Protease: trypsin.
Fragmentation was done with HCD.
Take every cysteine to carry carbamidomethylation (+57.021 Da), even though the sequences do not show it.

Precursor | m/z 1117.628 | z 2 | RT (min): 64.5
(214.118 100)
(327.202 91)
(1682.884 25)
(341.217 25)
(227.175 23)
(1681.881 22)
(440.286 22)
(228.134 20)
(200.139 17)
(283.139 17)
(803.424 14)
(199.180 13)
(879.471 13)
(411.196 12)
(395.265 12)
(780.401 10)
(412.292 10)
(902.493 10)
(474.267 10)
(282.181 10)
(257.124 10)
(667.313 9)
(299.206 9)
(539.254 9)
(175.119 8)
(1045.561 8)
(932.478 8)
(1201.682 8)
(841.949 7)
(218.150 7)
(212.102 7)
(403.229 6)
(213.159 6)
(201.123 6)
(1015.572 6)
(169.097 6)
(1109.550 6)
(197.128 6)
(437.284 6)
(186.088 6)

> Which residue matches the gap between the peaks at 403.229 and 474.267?
Taking the difference yields 71.038, in agreement with alanine (A), residue mass 71.037.

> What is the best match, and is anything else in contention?
VNILLPGQQQQLVTEVANAAK, high, 99%

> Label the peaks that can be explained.
ion	m/z
internal-GQ	186.09
internal-IL-CO	199.18
y2-H2O	200.14
y2-NH3	201.12
internal-LV	213.16
b2	214.12
y2	218.15
internal-IL	227.18
internal-NI	228.13
internal-QQ	257.12
internal-PGQ	283.14
a3	299.21
b3	327.20
internal-NIL	341.22
y4	403.23
internal-PGQQ	411.20
a4	412.29
b4	440.29
y5	474.27
internal-PGQQQ	539.25
internal-PGQQQQ	667.31
y8	803.42
y9	902.49
y10	1015.57
y16	1681.88
y16 13C	1682.88